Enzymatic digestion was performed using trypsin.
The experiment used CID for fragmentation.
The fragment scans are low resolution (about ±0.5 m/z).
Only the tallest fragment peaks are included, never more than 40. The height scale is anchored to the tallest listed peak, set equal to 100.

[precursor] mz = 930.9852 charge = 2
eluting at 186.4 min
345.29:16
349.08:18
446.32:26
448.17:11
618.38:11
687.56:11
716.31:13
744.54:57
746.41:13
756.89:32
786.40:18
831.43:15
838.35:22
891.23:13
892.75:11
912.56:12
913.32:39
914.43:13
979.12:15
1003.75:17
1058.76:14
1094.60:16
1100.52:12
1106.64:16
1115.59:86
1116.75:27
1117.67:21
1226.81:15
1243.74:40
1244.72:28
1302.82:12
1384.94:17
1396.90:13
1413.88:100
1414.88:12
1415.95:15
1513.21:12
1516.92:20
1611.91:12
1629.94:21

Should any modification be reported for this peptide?
None to report.

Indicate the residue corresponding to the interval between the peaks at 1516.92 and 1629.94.
Subtraction gives 113.02, which matches the residue mass of leucine or isoleucine (L/I) (113.08).

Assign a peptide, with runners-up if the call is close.
* NAYVGLQGQWGQLTLGR (very strong, 99%)

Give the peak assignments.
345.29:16 y_3
349.08:18 ?
446.32:26 y_4
448.17:11 b_4
618.38:11 b_6
687.56:11 y_6
716.31:13 ?
744.54:57 y_7
746.41:13 b_7
756.89:32 y_14++
786.40:18 b_8-NH3
831.43:15 ?
838.35:22 ?
891.23:13 ?
892.75:11 ?
912.56:12 y_8-H2O
913.32:39 ?
914.43:13 ?
979.12:15 ?
1003.75:17 ?
1058.76:14 y_9
1094.60:16 ?
1100.52:12 b_10-NH3
1106.64:16 ?
1115.59:86 y_10
1116.75:27 y_10 13C
1117.67:21 b_10
1226.81:15 y_11-NH3
1243.74:40 y_11
1244.72:28 y_11 13C
1302.82:12 b_12
1384.94:17 ?
1396.90:13 y_13-NH3
1413.88:100 y_13
1414.88:12 y_13 13C
1415.95:15 ?
1513.21:12 ?
1516.92:20 b_14
1611.91:12 b_15-H2O
1629.94:21 b_15

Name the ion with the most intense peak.
m/z: 1413.88 | Ion: y_13 | Description: the last 13 residues (GLQGQWGQLTLGR), charge 1+

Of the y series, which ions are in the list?
y3, y4, y6, y7, y9, y10, y11, y13 and y14.

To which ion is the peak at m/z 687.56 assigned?
m/z 687.56: y_6, the last 6 residues (QLTLGR), charge 1+.

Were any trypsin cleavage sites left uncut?
Count: 0.